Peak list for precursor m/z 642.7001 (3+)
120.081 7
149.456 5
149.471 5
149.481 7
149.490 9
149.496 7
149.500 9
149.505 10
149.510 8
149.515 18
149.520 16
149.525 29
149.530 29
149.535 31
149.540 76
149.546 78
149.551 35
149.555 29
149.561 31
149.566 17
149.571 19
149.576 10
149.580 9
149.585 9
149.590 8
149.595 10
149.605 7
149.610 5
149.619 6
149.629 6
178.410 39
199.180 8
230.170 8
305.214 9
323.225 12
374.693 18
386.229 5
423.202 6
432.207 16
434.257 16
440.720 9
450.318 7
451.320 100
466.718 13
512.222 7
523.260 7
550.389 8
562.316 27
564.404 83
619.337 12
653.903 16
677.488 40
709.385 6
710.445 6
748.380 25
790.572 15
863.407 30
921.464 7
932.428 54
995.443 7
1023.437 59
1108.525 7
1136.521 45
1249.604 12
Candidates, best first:
* [TMTpro]-EQGEDC[Carbamidomethyl]LLLLK[TMTpro] (0.99)
Modifications: a TMTpro tag on the N-terminus, carbamidomethylation on C6 and a TMTpro tag on K11 | Calculated monoisotopic mass: 1925.0789 Da | Share of listed intensity explained: 38% | Backbone bonds with an ion: 10 of 10 | Protein's organism: Homo sapiens | Neutral mass: 1925.078 Da | Residues whose order the peaks leave open: none
Matched peaks: 305.214 is intact tag, 434.257 is b1, 451.320 is y1, 562.316 is b2, 564.404 is y2, 619.337 is b3, 677.488 is y3, 748.380 is b4, 790.572 is y4, 863.407 is b5, 995.443 is a6, 1023.437 is b6, 1108.525 is a7, 1136.521 is b7, 1249.604 is b8

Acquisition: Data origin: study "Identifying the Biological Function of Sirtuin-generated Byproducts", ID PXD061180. Organism(s): Homo sapiens. The sample: strain: HCT116; material: cell lysate; extract: soluble fraction after 48-58 °C heat gradient; multiplexed treatments: water control, O-acetyl-ADP-ribose, ADP-ribose, nicotinamide, NAD, AMP (1 mM each). Proteins were subjected to digestion with trypsin. Recorded with HCD fragmentation (instrument: Orbitrap Fusion Lumos).